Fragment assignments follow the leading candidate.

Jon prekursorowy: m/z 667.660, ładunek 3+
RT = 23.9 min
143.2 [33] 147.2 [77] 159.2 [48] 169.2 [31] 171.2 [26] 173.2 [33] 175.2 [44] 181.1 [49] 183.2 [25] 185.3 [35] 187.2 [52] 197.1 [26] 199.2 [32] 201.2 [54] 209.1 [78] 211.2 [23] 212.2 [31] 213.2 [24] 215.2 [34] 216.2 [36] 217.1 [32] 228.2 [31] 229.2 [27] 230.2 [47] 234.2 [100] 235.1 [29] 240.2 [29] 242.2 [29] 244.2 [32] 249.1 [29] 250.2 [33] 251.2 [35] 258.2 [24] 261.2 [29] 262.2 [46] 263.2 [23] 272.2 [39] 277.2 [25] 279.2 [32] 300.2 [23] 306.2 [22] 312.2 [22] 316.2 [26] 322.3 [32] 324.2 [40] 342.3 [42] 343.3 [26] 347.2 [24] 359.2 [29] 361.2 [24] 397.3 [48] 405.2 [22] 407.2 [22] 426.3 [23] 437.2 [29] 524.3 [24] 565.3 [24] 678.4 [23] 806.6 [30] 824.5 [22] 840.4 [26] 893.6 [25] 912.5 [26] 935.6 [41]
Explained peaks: 147.2: y1+ +K | 234.2: y2+ +S | 397.3: y3+ +Y | 840.4: y7+ | 209.1: b2+ +HA | 324.2: b3+ +D | 437.2: b4+ +L | 524.3: b5+ +S | 824.5: b8+ +QTA | 306.2: b3-H2O+ | 181.1: a2+
Proposed sequence: HADLSQTASHLQSLDYSK
Conf.: confident, 99%
Chemical formula: C85H133N25O31 | Matched intensity: 24% | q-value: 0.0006 | Precursor neutral mass: 1999.958 Da

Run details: The specimen is from Apis mellifera. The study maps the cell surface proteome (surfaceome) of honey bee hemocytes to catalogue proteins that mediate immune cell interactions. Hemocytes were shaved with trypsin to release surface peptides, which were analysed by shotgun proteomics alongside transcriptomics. Sample details: material: hemocytes; extract: cell-surface tryptic shaving peptides. Protein cleavage by trypsin. The spectra come from Orbitrap Exploris 240, and fragmentation was by HCD. Fragments were measured at unit resolution, so match them within 0.5 m/z.